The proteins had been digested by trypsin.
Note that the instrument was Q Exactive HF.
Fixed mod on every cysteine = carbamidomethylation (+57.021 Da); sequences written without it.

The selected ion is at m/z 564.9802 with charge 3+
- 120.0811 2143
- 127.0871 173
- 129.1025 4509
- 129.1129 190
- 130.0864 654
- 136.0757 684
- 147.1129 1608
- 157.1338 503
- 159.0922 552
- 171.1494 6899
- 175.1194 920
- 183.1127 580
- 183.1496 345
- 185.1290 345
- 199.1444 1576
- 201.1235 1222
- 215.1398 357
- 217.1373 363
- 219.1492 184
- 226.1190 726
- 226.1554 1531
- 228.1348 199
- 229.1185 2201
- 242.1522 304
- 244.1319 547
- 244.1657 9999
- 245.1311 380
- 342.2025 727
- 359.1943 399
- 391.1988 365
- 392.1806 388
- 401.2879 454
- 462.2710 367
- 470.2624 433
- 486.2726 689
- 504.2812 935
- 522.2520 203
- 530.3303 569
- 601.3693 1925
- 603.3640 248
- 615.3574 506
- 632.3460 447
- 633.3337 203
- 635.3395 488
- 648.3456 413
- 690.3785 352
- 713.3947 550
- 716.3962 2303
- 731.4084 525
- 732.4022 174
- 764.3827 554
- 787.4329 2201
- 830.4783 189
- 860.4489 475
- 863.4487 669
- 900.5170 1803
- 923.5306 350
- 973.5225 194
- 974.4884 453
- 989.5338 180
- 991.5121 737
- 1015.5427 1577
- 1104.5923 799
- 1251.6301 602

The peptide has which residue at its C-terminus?
K, that is, lysine.

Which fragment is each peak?
* 244.1657 = y2
* 171.1494 = a2
* 129.1025 = y1-H2O
* 120.0811 = imm F
* 147.1129 = y1
* 199.1444 = b2
* 226.1554 = y2-H2O
* 504.2812 = internal FDKL
* 1104.5923 = y9
* 991.5121 = y8
* 136.0757 = imm Y
* 863.4487 = y7
* 130.0864 = y1-NH3
* 764.3827 = y6
* 635.3395 = y5
* 974.4884 = y8-NH3
* 470.2624 = internal LQVE
* 359.1943 = y3
* 392.1806 = internal LYD
* 391.1988 = internal FDK
* 242.1522 = internal LQ
* 522.2520 = y4
* 228.1348 = internal QV
* 830.4783 = b7

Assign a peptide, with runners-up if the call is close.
{"VVFDKLQVELYDPK": "99%"}
Looks chimeric with: IDLADAEIIR, 2+, precursor 564.82. Ions: y1 175.1194, b2 229.1185, b3 342.2025, y3 401.2879, y4 530.3303, y5 601.3693, y6 716.3962, y7 787.4329, y8 900.5170, y9 1015.5427